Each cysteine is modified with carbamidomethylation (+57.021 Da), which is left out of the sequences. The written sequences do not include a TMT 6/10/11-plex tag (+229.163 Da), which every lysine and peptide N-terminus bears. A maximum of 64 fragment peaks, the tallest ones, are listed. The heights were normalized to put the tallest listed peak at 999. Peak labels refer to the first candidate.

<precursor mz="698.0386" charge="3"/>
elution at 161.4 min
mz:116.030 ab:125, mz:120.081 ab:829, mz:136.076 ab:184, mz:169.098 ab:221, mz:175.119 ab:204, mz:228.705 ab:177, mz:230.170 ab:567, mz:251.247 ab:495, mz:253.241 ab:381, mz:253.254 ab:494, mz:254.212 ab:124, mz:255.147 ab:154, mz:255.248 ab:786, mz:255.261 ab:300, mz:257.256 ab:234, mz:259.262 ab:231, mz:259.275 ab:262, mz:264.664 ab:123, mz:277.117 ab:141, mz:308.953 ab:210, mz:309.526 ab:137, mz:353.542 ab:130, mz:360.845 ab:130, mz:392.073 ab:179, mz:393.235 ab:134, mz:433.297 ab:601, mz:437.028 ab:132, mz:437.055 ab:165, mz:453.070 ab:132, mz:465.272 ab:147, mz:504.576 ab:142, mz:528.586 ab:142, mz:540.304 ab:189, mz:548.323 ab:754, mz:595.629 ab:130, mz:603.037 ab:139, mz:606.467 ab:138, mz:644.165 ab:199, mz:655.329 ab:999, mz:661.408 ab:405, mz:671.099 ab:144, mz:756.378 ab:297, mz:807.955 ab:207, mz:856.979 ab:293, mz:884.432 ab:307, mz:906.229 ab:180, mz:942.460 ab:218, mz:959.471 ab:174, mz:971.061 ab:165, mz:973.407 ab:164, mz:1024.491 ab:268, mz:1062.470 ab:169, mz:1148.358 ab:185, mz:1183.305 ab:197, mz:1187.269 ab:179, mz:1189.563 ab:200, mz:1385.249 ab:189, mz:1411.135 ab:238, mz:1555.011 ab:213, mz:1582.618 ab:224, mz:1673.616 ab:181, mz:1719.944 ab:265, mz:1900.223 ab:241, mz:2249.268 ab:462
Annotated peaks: 433.30 y2 +GK | 548.32 y3 +D | 661.41 y4 +I | 393.24 b1 +Y | 540.30 b2 +F | 655.33 b3 +D | 756.38 b4 +T | 884.43 b5 +Q | 1189.56 b8 +GTF | 1024.49 b7-H2O | 120.08 immonium F | 136.08 immonium Y | 230.17 intact tag
Match: YFDTQGTFEIIDGK
Chance of being right: 0.99
Formula: C91[13C]8H148N18[15N]2O29 | Calculated monoisotopic mass: 2091.0930 Da | Mass error: +0.5 ppm | Share of listed intensity explained: 34% | Backbone bonds with an ion: 9 of 13 | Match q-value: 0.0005 | Species: Mytilus galloprovincialis | Observed mass: 2091.094 Da

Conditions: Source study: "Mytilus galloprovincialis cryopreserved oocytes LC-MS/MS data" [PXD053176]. In terms of species, the sample is from Mytilus galloprovincialis. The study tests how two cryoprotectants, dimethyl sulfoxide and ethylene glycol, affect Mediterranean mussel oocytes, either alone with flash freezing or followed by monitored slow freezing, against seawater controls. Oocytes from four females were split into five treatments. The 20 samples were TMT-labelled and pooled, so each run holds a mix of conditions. Conditions of this sample: material: oocytes; multiplexed conditions: seawater control, DMSO 1.5 M, ethylene glycol 1.5 M, each cryoprotectant with flash freezing or monitored slow freezing; fraction: 4. For digestion, trypsin was used. Instrument = LTQ Orbitrap Elite.